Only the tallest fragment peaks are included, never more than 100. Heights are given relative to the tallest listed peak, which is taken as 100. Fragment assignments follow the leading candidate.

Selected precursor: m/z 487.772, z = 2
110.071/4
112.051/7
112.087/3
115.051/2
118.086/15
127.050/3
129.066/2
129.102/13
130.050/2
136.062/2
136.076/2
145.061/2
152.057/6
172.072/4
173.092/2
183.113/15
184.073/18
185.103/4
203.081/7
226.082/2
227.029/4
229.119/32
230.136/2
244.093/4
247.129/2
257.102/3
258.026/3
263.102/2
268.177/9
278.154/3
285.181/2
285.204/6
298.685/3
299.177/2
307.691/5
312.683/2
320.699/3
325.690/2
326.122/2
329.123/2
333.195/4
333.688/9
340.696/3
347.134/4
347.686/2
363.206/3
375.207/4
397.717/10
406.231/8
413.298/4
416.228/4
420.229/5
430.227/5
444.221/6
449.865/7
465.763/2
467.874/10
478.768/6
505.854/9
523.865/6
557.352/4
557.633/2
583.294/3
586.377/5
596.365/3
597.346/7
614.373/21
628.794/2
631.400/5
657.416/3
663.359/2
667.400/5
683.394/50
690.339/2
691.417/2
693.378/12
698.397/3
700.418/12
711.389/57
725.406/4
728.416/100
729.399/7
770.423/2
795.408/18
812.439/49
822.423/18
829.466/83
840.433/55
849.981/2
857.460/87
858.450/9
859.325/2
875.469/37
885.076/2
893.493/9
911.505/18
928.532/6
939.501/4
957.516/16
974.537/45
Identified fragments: 118.086 [y1 +V] | 247.129 [y2 +E] | 690.339 [y7] | 285.204 [b2 +KR] | 413.298 [b3 +K] | 557.352 [b5 +SG] | 614.373 [b6 +G] | 307.691 [b6^2+] | 728.416 [b7 +N] | 857.460 [b8 +E] | 229.119 [y2-H2O] | 268.177 [b2-NH3] | 596.365 [b6-H2O] | 597.346 [b6-NH3] | 298.685 [b6-H2O^2+] | 299.177 [b6-NH3^2+] | 711.389 [b7-NH3] | 840.433 [b8-NH3] | 420.229 [b8-H2O^2+] | 586.377 [a6] | 700.418 [a7] | 829.466 [a8] | 478.768 [precursor-H2O^2+] | 974.537 [precursor] | 112.087 [imm. R-NH3]
Peptide: KRKSGGNEV, probability 99%
Theoretical neutral mass: 973.5305 Da | Explained intensity: 53% | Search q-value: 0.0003 | Order taken from the database: K1-R2, S4-G5

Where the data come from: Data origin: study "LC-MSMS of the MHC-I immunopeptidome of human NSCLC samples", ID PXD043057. Derived from Homo sapiens. The sample: material: lung tumor tissue; clinical group: non-small cell lung carcinoma; extract: MHC class I immunoprecipitation (W6/32), eluted peptides. The peptides went into the measurement without being digested by a protease. The mass spectrometer used for acquisition was orbitrap.